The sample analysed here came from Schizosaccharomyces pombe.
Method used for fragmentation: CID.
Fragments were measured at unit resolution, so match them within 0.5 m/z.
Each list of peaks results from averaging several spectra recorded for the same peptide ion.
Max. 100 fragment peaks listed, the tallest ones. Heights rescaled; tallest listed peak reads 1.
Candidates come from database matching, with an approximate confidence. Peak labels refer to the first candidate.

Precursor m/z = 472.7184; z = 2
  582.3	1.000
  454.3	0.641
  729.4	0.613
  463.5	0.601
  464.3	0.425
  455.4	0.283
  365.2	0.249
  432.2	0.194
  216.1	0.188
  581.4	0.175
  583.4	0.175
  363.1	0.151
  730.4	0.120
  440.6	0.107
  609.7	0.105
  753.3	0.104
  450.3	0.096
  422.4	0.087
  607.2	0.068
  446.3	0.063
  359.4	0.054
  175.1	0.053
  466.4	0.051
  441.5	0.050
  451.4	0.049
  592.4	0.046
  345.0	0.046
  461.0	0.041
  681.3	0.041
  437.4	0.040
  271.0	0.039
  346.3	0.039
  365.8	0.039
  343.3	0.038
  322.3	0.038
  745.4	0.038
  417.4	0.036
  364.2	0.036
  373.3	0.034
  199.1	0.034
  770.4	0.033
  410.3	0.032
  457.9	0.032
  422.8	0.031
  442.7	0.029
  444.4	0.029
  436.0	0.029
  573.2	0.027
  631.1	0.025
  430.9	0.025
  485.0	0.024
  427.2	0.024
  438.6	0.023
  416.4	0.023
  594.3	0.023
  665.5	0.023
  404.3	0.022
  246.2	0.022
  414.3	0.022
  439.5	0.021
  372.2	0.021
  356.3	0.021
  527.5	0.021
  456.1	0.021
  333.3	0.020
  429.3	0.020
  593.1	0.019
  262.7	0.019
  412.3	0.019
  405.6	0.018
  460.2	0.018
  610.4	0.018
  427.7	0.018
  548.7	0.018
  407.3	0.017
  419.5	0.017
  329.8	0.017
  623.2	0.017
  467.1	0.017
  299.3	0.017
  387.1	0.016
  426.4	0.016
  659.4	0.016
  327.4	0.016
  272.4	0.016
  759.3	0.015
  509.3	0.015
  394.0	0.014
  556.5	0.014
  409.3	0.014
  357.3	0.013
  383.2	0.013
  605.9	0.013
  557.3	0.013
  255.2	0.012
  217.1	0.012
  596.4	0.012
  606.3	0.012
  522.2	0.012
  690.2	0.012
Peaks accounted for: y1 at 175.1, b2-NH3 at 199.1, b2 at 216.1, y2 at 322.3, b3 at 363.1, b3 M+1 at 364.2, y5 2+ at 365.2, y6 2+ at 422.4, a4 at 432.2, p-H2O 2+ at 463.5, y4 at 582.3, y4 M+1 at 583.4, y5 at 729.4, y5 M+1 at 730.4, b6-NH3 at 753.3, b6 at 770.4
Possible peptides:
* TNM[Oxidation]PYFR, almost certain, 99%
Formula: C42H61N11O12S; Backbone bonds with an ion: 5 of 6; Taxon: Schizosaccharomyces pombe